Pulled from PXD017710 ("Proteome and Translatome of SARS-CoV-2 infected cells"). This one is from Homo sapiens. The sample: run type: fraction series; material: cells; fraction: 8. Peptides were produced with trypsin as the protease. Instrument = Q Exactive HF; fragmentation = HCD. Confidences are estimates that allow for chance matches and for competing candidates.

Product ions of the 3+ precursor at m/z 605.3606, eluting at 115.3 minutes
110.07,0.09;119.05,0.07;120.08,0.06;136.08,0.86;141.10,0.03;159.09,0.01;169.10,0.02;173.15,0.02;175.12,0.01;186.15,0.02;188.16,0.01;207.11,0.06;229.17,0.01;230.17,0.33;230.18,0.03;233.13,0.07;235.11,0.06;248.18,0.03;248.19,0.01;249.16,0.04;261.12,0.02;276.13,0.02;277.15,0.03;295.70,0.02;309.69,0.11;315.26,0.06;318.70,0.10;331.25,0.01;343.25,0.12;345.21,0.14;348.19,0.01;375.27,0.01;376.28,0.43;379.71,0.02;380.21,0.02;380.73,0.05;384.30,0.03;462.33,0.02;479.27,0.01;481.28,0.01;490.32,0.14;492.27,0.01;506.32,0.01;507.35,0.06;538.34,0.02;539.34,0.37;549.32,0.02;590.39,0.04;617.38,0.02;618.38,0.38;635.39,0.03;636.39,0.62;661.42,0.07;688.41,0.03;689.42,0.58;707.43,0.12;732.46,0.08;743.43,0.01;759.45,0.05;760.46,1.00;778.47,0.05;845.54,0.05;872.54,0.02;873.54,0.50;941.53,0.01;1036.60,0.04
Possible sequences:
* (tmt)-IFQAALYAAPYK(tmt) (confidence 0.99)
Mods: a TMT 6/10/11-plex tag on the N-terminus and a TMT 6/10/11-plex tag on K12
Formula: C83[13C]8H138N16[15N]2O20
Calculated mass: 1813.0544 Da
Mass error: +3.1 ppm
Bond coverage: 11 of 11
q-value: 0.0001
From protein: Glycolipid transfer protein (GLTP, Q9NZD2)
Protein positions: 147-158
Observed mass: 1813.060 Da
Ions assigned: imm F = 120.08 | imm Y = 136.08 | AP-CO internal = 141.10 | AP internal = 169.10 | YA-CO internal = 207.11 | whole tag = 230.17 | PY-CO internal = 233.13 | YA internal = 235.11 | LY-CO internal = 249.16 | PY internal = 261.12 | FQ internal = 276.13 | LY internal = 277.15 | a1 = 315.26 | y3^2 = 318.70 | b1 = 343.25 | ALY internal = 348.19 | y1 = 376.28 | a2 = 462.33 | b2 = 490.32 | y2 = 539.34 | a3 = 590.39 | b3 = 618.38 | y3 = 636.39 | a4 = 661.42 | b4 = 689.42 | y4 = 707.43 | a5 = 732.46 | b5-NH3 = 743.43 | b5 = 760.46 | y5 = 778.47 | a6 = 845.54 | b6 = 873.54 | y6 = 941.53 | b7 = 1036.60